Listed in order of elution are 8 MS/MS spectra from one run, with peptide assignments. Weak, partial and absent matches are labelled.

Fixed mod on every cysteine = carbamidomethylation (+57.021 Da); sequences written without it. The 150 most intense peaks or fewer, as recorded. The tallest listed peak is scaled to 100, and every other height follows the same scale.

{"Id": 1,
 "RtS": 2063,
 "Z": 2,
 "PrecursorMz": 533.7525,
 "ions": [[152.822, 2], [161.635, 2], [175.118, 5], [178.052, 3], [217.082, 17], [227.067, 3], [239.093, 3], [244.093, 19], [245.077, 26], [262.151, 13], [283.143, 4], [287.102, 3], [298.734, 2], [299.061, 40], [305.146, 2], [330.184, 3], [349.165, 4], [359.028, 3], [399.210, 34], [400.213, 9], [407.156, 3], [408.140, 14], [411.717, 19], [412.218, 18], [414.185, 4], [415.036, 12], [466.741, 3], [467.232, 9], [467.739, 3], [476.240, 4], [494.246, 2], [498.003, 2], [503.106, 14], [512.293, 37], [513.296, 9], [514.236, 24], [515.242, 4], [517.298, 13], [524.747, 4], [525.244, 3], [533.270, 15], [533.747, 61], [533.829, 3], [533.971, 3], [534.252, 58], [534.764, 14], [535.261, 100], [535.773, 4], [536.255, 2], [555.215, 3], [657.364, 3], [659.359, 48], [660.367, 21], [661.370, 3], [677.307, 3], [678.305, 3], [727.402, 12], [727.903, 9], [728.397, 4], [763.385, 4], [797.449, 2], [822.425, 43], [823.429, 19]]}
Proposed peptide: DQ[+0.9840]YFIHSR
Chance of being right: 99%
Modified residues: deamidation on Q2
Matched intensity: 58%
Bonds covered: 7 of 7
Precursor neutral mass: 1065.490 Da
Order not shown by the fragments: none
Peaks accounted for: 175.118 y1, 262.151 y2, 399.210 y3, 512.293 y4, 659.359 y5, 330.184 y5²⁺, 822.425 y6, 411.717 y6²⁺, 476.240 y7²⁺, 245.077 b2, 408.140 b3, 555.215 b4, 467.232 y7-H2O²⁺, 227.067 b2-H2O, 217.082 a2, 524.747 precursor-H2O²⁺, 533.747 precursor²⁺, 400.213 y3 isotope, 412.218 y6²⁺ isotope, 513.296 y4 isotope, 525.244 precursor-H2O²⁺ isotope, 534.252 precursor²⁺ isotope, 660.367 y5 isotope, 661.370 y5 2nd isotope, 823.429 y6 isotope

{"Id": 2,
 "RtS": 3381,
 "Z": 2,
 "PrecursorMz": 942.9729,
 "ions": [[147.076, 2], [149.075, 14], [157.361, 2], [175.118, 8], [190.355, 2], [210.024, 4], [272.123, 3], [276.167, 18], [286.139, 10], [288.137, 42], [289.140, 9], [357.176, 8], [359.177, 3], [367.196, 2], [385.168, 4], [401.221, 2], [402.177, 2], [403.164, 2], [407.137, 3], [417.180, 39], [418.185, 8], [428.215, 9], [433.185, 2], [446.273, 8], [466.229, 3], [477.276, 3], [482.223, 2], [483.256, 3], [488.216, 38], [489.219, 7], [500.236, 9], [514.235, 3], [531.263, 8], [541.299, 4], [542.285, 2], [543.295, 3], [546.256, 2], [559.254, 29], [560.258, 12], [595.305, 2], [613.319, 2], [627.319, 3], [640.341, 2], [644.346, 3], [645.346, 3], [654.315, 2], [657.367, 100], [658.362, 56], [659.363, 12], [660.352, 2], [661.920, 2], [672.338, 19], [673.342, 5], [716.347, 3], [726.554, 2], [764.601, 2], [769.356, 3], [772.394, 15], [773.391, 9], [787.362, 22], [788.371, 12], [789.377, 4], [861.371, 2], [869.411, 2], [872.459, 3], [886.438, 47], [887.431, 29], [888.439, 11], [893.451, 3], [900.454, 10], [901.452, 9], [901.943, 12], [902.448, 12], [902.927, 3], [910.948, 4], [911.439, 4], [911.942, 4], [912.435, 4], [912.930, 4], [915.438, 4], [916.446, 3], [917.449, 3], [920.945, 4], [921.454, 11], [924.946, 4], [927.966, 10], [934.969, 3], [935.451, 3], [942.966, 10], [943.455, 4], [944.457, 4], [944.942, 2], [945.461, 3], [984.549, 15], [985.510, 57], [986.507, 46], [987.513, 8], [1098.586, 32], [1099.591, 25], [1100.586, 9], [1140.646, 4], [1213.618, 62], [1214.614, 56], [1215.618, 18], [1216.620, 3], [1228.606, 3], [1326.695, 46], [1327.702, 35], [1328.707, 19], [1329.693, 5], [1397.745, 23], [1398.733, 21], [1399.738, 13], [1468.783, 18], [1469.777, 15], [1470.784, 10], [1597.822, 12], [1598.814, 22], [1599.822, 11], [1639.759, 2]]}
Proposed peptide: MK[+27.9949]EAALDIVNDPNGITR
Chance of being right: 80%
Lower-ranked matches: [+27.9949]-MKEAALDIVNDPNGITR (prob. 10%)
The doubt is over which residue is modified.
Precursor neutral mass: 1883.931 Da
Peaks accounted for, taking the likeliest candidate: 175.118 y1, 276.167 y2, 446.273 y4, 657.367 y6, 772.394 y7, 886.438 y8, 985.510 y9, 1098.586 y10, 1213.618 y11, 1326.695 y12, 1397.745 y13, 1468.783 y14, 1597.822 y15, 288.137 b2, 417.180 b3, 488.216 b4, 559.254 b5, 672.338 b6, 787.362 b7, 900.454 b8, 1228.606 b11, 543.295 y5-NH3, 640.341 y6-NH3, 869.411 y8-NH3, 654.315 b6-H2O, 769.356 b7-H2O, 531.263 a5, 644.346 a6, 872.459 a8, 272.123 EAA internal, 286.139 K[+27.9949]E internal, 357.176 K[+27.9949]EA internal, 428.215 K[+27.9949]EAA internal, 483.256 PNGIT internal, 289.140 b2 isotope, 418.185 b3 isotope, 489.219 b4 isotope, 560.258 b5 isotope, 645.346 a6 isotope, 673.342 b6 isotope, 773.391 y7 isotope, 788.371 b7 isotope, 789.377 b7 2nd isotope, 901.452 b8 isotope, 986.507 y9 isotope, 987.513 y9 2nd isotope, 1099.591 y10 isotope, 1100.586 y10 2nd isotope, 1214.614 y11 isotope, 1215.618 y11 2nd isotope, 1216.620 y11 3rd isotope, 1327.702 y12 isotope, 1328.707 y12 2nd isotope, 1469.777 y14 isotope, 1470.784 y14 2nd isotope, 1598.814 y15 isotope, 1599.822 y15 2nd isotope

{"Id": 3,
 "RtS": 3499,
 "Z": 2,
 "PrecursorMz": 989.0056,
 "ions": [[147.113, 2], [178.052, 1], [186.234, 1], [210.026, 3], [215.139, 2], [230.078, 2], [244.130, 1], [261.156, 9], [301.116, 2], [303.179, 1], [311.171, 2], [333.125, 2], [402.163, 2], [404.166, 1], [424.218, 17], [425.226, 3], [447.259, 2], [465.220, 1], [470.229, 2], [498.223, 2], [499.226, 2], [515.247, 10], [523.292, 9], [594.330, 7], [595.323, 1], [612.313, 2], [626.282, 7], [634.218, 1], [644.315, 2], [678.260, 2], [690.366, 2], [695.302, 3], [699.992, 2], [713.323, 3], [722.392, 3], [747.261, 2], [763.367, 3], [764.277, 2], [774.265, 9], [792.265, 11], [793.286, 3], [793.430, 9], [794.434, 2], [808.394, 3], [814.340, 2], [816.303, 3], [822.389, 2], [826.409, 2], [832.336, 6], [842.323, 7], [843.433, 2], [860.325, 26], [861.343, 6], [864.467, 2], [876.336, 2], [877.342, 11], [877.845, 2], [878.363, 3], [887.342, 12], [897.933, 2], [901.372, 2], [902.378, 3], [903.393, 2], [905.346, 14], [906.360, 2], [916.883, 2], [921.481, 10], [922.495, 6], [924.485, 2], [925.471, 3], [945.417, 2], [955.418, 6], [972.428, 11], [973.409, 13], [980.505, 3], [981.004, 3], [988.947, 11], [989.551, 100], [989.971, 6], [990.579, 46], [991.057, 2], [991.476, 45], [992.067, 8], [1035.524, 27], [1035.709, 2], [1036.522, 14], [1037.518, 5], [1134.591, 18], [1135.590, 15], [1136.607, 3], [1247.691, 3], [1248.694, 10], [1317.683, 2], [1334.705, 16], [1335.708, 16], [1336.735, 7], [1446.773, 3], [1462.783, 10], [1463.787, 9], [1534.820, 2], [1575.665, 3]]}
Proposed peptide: LTDNAQSLVNGAAQAVYNK
Chance of being right: 99%
Modified residues: none
Matched intensity: 36%
Bonds covered: 15 of 18
Precursor neutral mass: 1975.997 Da
Order not shown by the fragments: L1-T2, D3-A5
Peaks accounted for: 147.113 y1, 261.156 y2, 424.218 y3, 523.292 y4, 594.330 y5, 722.392 y6, 793.430 y7, 864.467 y8, 921.481 y9, 1035.524 y10, 1134.591 y11, 1247.691 y12, 1334.705 y13, 1462.783 y14, 215.139 b2, 515.247 b5, 843.433 b8, 244.130 y2-NH3, 1317.683 y13-NH3, 498.223 b5-NH3, 626.282 b6-NH3, 713.323 b7-NH3, 826.409 b8-NH3, 924.485 b9-H2O, 925.471 b9-NH3, 980.505 precursor-NH3²⁺, 301.116 DNA internal, 402.163 TDNA internal, 425.226 y3 isotope, 794.434 y7 isotope, 981.004 precursor-NH3²⁺ isotope, 1036.522 y10 isotope, 1037.518 y10 2nd isotope, 1135.590 y11 isotope, 1335.708 y13 isotope, 1463.787 y14 isotope

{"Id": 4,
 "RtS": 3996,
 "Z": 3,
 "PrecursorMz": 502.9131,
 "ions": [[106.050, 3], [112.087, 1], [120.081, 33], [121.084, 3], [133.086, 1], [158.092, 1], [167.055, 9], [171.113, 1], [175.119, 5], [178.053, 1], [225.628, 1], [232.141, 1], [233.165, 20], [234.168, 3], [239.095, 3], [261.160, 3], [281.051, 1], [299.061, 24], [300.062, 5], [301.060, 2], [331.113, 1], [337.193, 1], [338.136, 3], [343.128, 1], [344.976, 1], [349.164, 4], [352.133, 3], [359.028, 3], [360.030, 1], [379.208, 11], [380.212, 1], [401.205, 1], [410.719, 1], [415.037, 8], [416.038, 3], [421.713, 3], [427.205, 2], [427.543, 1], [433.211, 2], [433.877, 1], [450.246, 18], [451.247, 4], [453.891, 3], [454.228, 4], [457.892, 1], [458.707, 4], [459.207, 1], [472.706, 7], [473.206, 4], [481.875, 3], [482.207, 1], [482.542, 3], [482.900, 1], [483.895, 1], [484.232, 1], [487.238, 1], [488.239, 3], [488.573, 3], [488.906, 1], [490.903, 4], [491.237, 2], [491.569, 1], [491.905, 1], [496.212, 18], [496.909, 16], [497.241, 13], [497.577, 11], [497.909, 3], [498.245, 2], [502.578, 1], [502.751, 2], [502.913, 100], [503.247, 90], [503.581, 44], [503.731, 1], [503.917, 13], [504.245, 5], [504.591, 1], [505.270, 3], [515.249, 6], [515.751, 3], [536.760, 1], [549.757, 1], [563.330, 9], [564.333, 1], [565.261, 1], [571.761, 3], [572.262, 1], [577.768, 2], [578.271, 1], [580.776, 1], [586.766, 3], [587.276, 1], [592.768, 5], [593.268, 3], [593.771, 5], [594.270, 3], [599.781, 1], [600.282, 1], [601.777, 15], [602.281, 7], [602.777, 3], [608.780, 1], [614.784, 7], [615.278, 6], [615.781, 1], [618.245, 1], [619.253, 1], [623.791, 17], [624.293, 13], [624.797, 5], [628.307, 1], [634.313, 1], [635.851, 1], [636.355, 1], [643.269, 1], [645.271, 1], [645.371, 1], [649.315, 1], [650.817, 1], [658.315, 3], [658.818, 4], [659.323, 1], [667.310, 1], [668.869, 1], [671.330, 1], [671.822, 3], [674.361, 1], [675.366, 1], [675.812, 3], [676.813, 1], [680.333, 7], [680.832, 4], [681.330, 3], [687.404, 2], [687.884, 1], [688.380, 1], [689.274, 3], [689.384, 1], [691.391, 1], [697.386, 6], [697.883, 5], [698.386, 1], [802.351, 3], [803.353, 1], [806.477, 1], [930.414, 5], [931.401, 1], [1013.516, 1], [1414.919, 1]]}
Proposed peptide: FLSSTELQIAFGR with a calcium ion in place of two protons (+37.947 Da) (unlocalised)
Chance of being right: 90%
Precursor neutral mass: 1505.717 Da
Peaks accounted for: 175.119 y1, 232.141 y2, 379.208 y3, 450.246 y4, 225.628 y4²⁺, 563.330 y5, 691.391 y6, 536.760 y9²⁺, 623.791 y11²⁺, 680.333 y12²⁺, 453.891 y12³⁺, 261.160 b2, 158.092 y1-NH3, 674.361 y6-NH3, 571.761 y10-NH3²⁺, 614.784 y11-H2O²⁺, 615.278 y11-NH3²⁺, 671.330 y12-H2O²⁺, 671.822 y12-NH3²⁺, 233.165 a2, 496.909 precursor-H2O³⁺, 502.913 precursor³⁺, 112.087 R-NH3 immonium, 120.081 F immonium, 121.084 F immonium isotope, 234.168 a2 isotope, 380.212 y3 isotope, 451.247 y4 isotope, 454.228 y12³⁺ isotope, 497.241 precursor-H2O³⁺ isotope, 497.577 precursor-H2O³⁺ 2nd isotope, 497.909 precursor-H2O³⁺ 3rd isotope, 503.247 precursor³⁺ isotope, 503.581 precursor³⁺ 2nd isotope, 503.917 precursor³⁺ 3rd isotope, 564.333 y5 isotope, 572.262 y10-NH3²⁺ isotope, 615.781 y11-NH3²⁺ isotope, 624.293 y11²⁺ isotope, 624.797 y11²⁺ 2nd isotope, 680.832 y12²⁺ isotope, 681.330 y12²⁺ 2nd isotope

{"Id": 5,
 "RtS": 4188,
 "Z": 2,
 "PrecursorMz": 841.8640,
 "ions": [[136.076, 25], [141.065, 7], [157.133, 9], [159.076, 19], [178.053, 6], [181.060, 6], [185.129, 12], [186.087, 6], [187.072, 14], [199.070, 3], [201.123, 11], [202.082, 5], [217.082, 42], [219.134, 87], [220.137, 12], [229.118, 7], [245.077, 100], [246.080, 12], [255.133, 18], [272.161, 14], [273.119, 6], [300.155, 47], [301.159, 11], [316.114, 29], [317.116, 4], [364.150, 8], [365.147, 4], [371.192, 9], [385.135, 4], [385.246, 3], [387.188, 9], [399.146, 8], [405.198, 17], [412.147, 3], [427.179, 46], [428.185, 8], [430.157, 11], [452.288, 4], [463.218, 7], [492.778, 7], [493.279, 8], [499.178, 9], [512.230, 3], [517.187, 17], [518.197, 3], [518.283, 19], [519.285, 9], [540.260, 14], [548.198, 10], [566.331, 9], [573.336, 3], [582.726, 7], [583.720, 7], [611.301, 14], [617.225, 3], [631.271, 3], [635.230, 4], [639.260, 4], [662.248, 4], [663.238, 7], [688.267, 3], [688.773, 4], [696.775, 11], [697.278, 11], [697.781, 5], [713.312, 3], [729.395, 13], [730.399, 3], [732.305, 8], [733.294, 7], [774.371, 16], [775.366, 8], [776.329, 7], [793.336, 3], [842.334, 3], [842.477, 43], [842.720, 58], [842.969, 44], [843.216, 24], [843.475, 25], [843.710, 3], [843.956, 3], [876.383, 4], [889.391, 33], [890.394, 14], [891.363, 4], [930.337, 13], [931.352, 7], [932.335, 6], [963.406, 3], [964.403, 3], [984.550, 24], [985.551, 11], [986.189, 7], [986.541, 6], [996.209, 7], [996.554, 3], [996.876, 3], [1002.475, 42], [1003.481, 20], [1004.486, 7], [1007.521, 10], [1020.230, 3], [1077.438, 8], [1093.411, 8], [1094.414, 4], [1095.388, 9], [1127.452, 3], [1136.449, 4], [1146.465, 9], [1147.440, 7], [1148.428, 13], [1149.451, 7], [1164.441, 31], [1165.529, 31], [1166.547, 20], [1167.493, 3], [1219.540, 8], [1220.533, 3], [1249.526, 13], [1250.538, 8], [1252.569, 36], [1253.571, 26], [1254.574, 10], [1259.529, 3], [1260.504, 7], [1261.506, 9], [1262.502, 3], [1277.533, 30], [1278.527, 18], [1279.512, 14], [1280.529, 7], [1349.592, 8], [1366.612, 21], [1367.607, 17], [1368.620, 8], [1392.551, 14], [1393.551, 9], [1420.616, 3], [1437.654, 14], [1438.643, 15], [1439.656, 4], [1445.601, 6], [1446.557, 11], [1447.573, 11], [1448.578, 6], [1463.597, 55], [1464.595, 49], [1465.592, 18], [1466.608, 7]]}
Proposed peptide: DEANSYLDYAINALS plus an aluminium ion in place of three protons (+23.958 Da), site not determined
Chance of being right: 90%
Precursor neutral mass: 1681.713 Da
Peaks accounted for: 219.134 y2, 1438.643 y13, 245.077 b2, 316.114 b3, 430.157 b4, 517.187 b5, 793.336 b7, 1095.388 b9, 1279.512 b11, 201.123 y2-H2O, 272.161 y3-H2O, 387.188 y4-NH3, 1349.592 y12-H2O, 412.147 b4-H2O, 499.178 b5-H2O, 1261.506 b11-H2O, 217.082 a2, 273.119 ANS internal, 365.147 NSY internal, 136.076 Y immonium, 220.137 y2 isotope, 246.080 b2 isotope, 317.116 b3 isotope, 1262.502 b11-H2O isotope, 1439.656 y13 isotope

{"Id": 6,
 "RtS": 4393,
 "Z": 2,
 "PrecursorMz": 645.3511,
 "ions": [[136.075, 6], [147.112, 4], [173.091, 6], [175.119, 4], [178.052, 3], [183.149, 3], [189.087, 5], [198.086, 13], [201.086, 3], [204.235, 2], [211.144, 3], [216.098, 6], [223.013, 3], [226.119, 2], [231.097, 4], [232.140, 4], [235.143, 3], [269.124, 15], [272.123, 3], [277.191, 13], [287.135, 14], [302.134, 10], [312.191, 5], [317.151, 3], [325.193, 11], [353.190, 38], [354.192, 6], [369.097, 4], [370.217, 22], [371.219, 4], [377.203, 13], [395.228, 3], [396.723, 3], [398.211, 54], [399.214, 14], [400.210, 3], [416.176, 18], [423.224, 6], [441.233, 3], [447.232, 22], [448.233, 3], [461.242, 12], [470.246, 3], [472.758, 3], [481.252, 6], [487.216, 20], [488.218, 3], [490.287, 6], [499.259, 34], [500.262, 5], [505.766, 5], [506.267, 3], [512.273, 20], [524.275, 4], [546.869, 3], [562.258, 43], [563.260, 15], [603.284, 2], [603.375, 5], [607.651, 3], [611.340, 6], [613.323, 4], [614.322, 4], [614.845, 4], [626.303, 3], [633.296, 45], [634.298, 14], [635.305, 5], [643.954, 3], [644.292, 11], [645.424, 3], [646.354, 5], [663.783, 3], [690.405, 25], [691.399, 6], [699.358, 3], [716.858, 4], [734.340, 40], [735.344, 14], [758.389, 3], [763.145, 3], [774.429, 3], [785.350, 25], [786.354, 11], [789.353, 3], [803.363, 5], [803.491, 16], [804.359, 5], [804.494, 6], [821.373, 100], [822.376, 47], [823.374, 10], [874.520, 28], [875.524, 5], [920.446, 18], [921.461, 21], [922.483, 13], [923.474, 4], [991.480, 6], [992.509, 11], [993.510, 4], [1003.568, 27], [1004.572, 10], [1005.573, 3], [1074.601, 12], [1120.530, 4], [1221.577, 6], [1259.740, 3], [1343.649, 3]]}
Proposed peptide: [+43.0058]-ATAEALSILTEK
Chance of being right: 85%
Modified residues: carbamylation on the N-terminus
Matched intensity: 22%
Bonds covered: 9 of 11
Precursor neutral mass: 1288.688 Da
Order not shown by the fragments: A1-T2, T10-E11
Peaks accounted for: 147.112 y1, 377.203 y3, 490.287 y4, 603.375 y5, 690.405 y6, 803.491 y7, 874.520 y8, 1003.568 y9, 1074.601 y10, 216.098 b2, 287.135 b3, 416.176 b4, 487.216 b5, 198.086 b2-H2O, 269.124 b3-H2O, 272.123 AEA internal, 302.134 TAE internal, 488.218 b5 isotope, 804.494 y7 isotope, 875.524 y8 isotope, 1004.572 y9 isotope, 1005.573 y9 2nd isotope

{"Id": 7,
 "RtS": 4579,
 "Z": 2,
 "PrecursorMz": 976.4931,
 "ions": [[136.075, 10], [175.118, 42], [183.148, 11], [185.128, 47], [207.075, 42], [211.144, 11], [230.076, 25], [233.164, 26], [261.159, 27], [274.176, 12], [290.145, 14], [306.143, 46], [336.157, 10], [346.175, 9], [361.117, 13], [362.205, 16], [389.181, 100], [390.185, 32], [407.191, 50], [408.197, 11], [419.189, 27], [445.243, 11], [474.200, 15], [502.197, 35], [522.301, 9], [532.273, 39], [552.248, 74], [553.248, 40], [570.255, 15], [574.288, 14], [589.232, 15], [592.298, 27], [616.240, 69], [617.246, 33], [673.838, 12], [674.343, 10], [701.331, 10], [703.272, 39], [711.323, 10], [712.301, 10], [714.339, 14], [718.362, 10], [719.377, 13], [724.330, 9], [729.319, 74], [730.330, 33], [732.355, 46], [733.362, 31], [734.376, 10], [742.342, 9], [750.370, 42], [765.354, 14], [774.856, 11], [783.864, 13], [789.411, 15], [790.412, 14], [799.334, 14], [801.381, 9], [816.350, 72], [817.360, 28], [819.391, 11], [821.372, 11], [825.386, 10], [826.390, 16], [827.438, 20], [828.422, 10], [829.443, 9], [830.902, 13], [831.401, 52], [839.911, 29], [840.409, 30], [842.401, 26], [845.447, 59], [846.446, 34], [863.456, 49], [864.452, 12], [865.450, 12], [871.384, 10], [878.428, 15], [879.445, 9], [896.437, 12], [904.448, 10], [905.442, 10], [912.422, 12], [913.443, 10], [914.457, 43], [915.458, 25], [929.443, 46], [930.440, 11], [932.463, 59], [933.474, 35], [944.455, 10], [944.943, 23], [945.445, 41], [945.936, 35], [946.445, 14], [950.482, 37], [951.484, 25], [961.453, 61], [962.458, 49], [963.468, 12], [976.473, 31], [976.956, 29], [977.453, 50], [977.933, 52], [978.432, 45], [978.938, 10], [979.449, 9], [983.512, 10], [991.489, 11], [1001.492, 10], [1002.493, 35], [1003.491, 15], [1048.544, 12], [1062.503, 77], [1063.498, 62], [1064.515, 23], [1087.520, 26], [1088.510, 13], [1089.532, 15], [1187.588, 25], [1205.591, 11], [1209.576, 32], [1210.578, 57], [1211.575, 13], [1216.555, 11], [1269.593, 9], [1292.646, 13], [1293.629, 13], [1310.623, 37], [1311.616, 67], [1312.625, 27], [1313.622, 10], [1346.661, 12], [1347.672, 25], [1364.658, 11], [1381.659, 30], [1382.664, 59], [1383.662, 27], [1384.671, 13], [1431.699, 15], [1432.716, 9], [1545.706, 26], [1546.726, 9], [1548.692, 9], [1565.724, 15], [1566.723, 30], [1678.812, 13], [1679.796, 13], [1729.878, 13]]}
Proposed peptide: IFTTEGTLSPSAMDNLIAA
Chance of being right: 90%
Modified residues: none
Matched intensity: 18%
Bonds covered: 9 of 18
Precursor neutral mass: 1950.972 Da
Order not shown by the fragments: I1-F2, T4-E5, G6-T7, P10-A12, M13-N15, I17-A19
Peaks accounted for: 274.176 y3, 1002.493 y10, 1089.532 y11, 261.159 b2, 362.205 b3, 592.298 b5, 750.370 b7, 863.456 b8, 950.482 b9, 1205.591 b12, 1565.724 b15, 1678.812 b16, 801.381 y8-NH3, 445.243 b4-H2O, 574.288 b5-H2O, 732.355 b7-H2O, 845.447 b8-H2O, 932.463 b9-H2O, 1187.588 b12-H2O, 1548.692 b15-NH3, 233.164 a2, 733.362 b7-H2O isotope, 846.446 b8-H2O isotope, 864.452 b8 isotope, 865.450 b8 2nd isotope, 951.484 b9 isotope, 1003.491 y10 isotope

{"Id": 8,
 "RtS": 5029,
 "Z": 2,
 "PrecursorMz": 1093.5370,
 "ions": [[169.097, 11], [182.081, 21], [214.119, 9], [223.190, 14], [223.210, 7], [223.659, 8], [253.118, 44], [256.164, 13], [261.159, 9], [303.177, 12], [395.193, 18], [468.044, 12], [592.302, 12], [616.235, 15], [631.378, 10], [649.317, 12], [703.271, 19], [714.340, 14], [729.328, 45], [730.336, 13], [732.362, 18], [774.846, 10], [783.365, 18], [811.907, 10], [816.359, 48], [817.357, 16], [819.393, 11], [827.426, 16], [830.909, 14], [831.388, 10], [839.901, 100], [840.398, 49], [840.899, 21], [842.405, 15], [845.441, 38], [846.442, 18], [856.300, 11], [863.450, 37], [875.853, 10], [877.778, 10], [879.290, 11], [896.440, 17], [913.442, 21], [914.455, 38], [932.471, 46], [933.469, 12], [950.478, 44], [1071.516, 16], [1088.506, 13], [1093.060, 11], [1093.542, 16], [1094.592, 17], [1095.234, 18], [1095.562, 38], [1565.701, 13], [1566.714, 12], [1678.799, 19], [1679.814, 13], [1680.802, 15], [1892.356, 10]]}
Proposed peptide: IFTTEGTLSPSAMDNLIAAAY
Chance of being right: 99%
Modified residues: none
Matched intensity: 37%
Bonds covered: 10 of 20
Precursor neutral mass: 2185.059 Da
Order not shown by the fragments: I1-F2, T3-E5, T7-L8, P10-N15
Peaks accounted for: 182.081 y1, 253.118 y2, 395.193 y4, 261.159 b2, 592.302 b5, 649.317 b6, 863.450 b8, 950.478 b9, 1565.701 b15, 1678.799 b16, 732.362 b7-H2O, 845.441 b8-H2O, 932.471 b9-H2O, 1093.542 precursor²⁺, 214.119 AAA internal, 256.164 IAA internal, 616.235 PSAMDN internal, 846.442 b8-H2O isotope, 933.469 b9-H2O isotope, 1566.714 b15 isotope, 1679.814 b16 isotope

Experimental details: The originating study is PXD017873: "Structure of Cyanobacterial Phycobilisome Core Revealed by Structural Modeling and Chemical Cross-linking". The sample derives from Synechocystis sp. PCC 6803 substr. GT-S. Conditions of this sample: treatment: BS3 chemical cross-linking. Digestion was done with trypsin. Data acquired on Q Exactive HF.